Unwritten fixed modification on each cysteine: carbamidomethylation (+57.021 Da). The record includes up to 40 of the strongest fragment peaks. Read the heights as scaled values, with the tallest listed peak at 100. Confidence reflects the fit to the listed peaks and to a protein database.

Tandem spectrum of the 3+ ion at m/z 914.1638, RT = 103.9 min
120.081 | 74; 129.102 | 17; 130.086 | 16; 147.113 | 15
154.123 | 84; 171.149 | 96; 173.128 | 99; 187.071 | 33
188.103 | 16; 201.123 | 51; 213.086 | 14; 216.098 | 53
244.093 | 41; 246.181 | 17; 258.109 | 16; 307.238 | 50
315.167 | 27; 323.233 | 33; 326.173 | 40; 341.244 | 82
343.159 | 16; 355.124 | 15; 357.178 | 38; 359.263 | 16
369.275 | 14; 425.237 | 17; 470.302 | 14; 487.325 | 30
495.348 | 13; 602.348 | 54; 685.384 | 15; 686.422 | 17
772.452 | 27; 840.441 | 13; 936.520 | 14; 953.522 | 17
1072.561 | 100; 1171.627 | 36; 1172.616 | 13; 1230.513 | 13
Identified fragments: 120.081 (imm. F), 129.102 (y1-H2O), 130.086 (y1-NH3), 147.113 (y1), 173.128 (a2), 187.071 (GE internal), 188.103 (NT-CO internal), 201.123 (b2), 213.086 (PD internal), 216.098 (NT internal), 244.093 (NE internal), 246.181 (y2), 258.109 (GEA internal), 315.167 (b3), 343.159 (VDQ internal), 357.178 (DQL internal), 359.263 (y3), 425.237 (PDLV internal), 470.302 (y4-NH3), 487.325 (y4), 602.348 (y5), 772.452 (y7), 840.441 (b8), 953.522 (b9), 1072.561 (y10), 1171.627 (y11)
Proposed peptides:
- TVNTPDLVLFVGEALVGNEAVDQLVK	0.90
Modifications: none; Molecular formula: C123H202N30O40; Error: +0.0 ppm; Backbone bonds with an ion: 12 of 25; Protein: Signal recognition particle receptor subunit alpha (SRPRA, P08240); Organism: Homo sapiens; Residues the ladder does not order: T1-V2, T4-V8, F10-L15, G17-E19, A20-V21

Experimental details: Species of origin: Homo sapiens. For these spectra the fragmentation method was HCD.